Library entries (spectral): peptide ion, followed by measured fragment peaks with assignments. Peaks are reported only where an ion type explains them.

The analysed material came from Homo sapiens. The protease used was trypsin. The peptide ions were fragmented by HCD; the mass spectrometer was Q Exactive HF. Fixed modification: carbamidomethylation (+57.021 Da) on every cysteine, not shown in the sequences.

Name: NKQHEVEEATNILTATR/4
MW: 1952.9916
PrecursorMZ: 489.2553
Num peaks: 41
145.098 34 internal-AT-CO
158.093 74 y1-NH3+
165.102 33 y3-H2O++
173.092 80 internal-AT
175.119 196 y1+
198.087 34 internal-TN-H2O
215.139 38 internal-LT
216.098 41 internal-TN
229.118 32 internal-EV
259.092 35 internal-EE
259.140 119 y2-NH3+
276.166 62 y2+
319.157 34 b5++
329.192 33 y3-H2O+
330.177 33 y3-NH3+
347.204 186 y3+
371.203 36 b3+
430.243 34 y4-H2O+
431.227 37 y4-NH3+
433.211 80 b7++
448.252 999 y4+
497.734 143 b8++
508.264 48 b4+
524.247 44 b9-H2O++
524.742 33 b9-NH3++
533.250 160 b9++
543.325 118 y5-H2O+
561.336 503 y5+
574.770 166 b10-H2O++
575.258 100 b10-NH3++
583.776 84 b10++
631.791 74 b11-H2O++
632.293 90 b11-NH3++
637.309 50 b5+
640.796 104 b11++
674.418 43 y6+
736.373 71 b6+
865.420 52 b7+
994.454 54 b8+
1065.499 56 b9+
1148.540 44 b10-H2O+
Confidence: 0.99

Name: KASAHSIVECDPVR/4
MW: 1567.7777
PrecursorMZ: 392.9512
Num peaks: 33
110.072 180 imm. H
133.043 169 imm. C(cam)
169.134 101 internal-PV-CO
173.128 97 internal-SI-CO
175.119 347 y1+
183.113 70 b2-NH3+
186.124 156 y3++
197.129 60 internal-PV
201.123 135 internal-SI
225.099 53 internal-HS
229.118 50 internal-VE
248.137 78 b5++
274.187 187 y2+
276.065 54 internal-CD
278.125 51 internal-SAH-H2O
282.648 70 b6-H2O++
283.140 73 b6-NH3++
291.654 118 b6++
296.135 87 internal-SAH
339.190 102 b7-H2O++
339.686 70 b7-NH3++
348.196 126 b7++
353.230 91 y3-H2O+
354.213 71 y3-NH3+
371.240 999 y3+
397.729 129 b8++
462.247 58 b9++
478.242 126 b5-NH3+
486.267 79 y4+
564.288 74 b6-H2O+
582.299 90 b6+
677.380 53 b7-H2O+
695.384 107 b7+
Confidence: 0.99

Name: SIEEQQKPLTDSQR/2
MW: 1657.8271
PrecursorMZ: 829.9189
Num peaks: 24
173.128 196 a2+
175.119 134 y1+
201.123 130 b2+
240.099 53 internal-EQ-H2O
257.125 49 internal-QQ
258.110 45 internal-EQ
330.165 90 b3+
369.141 65 internal-EEQ-H2O
387.153 47 internal-EEQ
390.210 232 y3+
459.210 69 b4+
505.240 52 y4+
591.821 55 y10-H2O++
606.288 93 y5+
665.345 50 y11++
721.358 46 y12-NH3++
729.866 58 y12++
798.416 46 y7-H2O+
816.420 999 y7+
820.923 50 p-H2O++
821.412 95 p-NH3++
944.516 207 y8+
1072.574 131 y9+
1200.643 75 y10+
Confidence: 0.99

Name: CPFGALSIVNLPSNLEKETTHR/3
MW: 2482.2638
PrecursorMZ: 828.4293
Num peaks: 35
173.128 82 internal-LS-CO
175.119 163 y1+
201.124 82 internal-LS
327.202 47 internal-IVN
373.186 52 internal-PFGA
405.160 284 b3+
462.180 44 b4+
514.273 115 y4+
533.221 130 b5+
643.316 91 y5+
646.301 98 b6+
647.831 47 y11-NH3++
648.330 75 y11-NH3++ iso1
656.337 503 y11++
712.876 47 y12++
715.323 92 b7-H2O+
733.332 84 b7+
769.905 47 y13++
771.405 148 y6+
819.441 175 y14++
846.411 107 b8+
875.977 110 y15++
900.457 140 y7+
919.509 144 y16++
945.492 90 b9+
976.030 108 y17++
1013.529 92 y8+
1040.062 138 y19++
1113.592 92 y20++
1127.573 83 y9+
1214.613 130 y10+
1294.634 157 y11-NH3+
1311.666 999 y11+
1424.754 101 y12+
1538.793 139 y13+
Confidence: 0.99